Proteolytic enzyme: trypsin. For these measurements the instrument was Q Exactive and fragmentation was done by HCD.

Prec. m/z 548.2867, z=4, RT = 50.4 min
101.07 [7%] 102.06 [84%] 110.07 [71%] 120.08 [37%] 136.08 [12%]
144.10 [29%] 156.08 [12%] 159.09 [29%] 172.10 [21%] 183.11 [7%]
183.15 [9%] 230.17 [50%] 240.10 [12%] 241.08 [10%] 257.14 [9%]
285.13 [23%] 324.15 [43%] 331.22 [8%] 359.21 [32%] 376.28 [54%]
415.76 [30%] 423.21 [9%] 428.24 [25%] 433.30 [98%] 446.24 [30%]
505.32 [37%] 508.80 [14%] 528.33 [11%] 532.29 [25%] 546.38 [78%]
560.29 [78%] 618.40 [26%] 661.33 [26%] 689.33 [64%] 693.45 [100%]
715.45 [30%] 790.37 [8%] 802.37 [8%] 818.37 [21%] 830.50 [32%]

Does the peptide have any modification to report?
Affirmative: a TMT 6/10/11-plex tag on the N-terminus and a TMT 6/10/11-plex tag on K14.

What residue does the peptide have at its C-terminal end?
K = lysine.

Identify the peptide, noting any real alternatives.
[TMT6plex]-ESNEEEQVWHFLGK[TMT6plex] - secure, 99%

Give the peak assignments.
101.07 (imm. Q); 102.06 (imm. E); 110.07 (imm. H); 120.08 (imm. F); 159.09 (imm. W); 230.17 (intact tag); 257.14 (int HF-CO); 285.13 (int HF); 324.15 (int WH); 331.22 (a1); 359.21 (b1); 376.28 (y1); 415.76 (y5++); 428.24 (b2-H2O); 433.30 (y2); 446.24 (b2); 508.80 (y6++); 532.29 (a3); 546.38 (y3); 560.29 (b3); 661.33 (a4); 689.33 (b4); 693.45 (y4); 790.37 (a5); 818.37 (b5); 830.50 (y5)